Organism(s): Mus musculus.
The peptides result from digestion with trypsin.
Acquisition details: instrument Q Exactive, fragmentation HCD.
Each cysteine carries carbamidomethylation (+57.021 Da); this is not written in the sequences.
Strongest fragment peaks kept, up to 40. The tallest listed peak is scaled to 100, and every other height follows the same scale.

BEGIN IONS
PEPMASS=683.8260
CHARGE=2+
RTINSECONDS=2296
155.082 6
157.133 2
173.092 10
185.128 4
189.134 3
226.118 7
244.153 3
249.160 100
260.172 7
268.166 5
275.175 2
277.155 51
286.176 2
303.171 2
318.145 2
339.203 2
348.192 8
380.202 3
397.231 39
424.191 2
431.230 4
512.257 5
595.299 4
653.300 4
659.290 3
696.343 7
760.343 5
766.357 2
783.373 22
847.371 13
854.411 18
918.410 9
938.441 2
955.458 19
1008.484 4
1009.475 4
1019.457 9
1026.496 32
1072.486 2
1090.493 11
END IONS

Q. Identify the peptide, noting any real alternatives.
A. YLATASTM(ox)DHAR(me) - strong, 90%

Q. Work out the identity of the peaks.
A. 155.082 int. AT-H2O, 157.133 int. LA-CO, 173.092 int. AT, 185.128 int. LA, 189.134 y1, 249.160 a2, 260.172 y2, 268.166 int. LAT-H2O, 277.155 b2, 286.176 int. LAT, 348.192 b3, 380.202 y3-NH3, 397.231 y3, 424.191 y7(2+), 431.230 b4-H2O, 512.257 y4, 659.290 y5, 696.343 y6-CH4SO, 760.343 y6, 783.373 y7-CH4SO, 847.371 y7, 854.411 y8-CH4SO, 918.410 y8, 955.458 y9-CH4SO, 1019.457 y9, 1026.496 y10-CH4SO, 1072.486 y10-H2O, 1090.493 y10

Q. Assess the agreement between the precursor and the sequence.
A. Since the calculated m/z is 683.8246, the error works out to +2.0 ppm.